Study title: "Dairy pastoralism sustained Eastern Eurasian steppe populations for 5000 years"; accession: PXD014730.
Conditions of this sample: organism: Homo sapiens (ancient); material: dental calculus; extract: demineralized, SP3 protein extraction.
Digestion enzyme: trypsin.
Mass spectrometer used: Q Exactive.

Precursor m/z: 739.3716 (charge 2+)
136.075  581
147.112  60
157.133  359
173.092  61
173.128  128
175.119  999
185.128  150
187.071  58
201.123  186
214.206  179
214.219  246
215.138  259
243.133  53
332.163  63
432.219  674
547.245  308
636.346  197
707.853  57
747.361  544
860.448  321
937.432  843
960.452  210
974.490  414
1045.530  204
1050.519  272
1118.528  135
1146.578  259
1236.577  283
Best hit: AIM[Oxidation]TANLSLDAADR (0.99)
Elemental formula: C60H104N18O23S; Calculated mass: 1476.7242 Da; Precursor error: +3.0 ppm; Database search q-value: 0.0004; Observed mass: 1476.729 Da; Order taken from the database: A1-I2, S8-L9, A11-D13
Explained peaks: 175.119 y(1), 432.219 y(4), 547.245 y(5), 747.361 y(7), 860.448 y(8), 974.490 y(9), 1045.530 y(10), 1146.578 y(11), 185.128 b(2), 332.163 b(3), 157.133 a(2), 173.092 int. TA, 173.128 int. LS-CO, 187.071 int. DA, 201.123 int. LS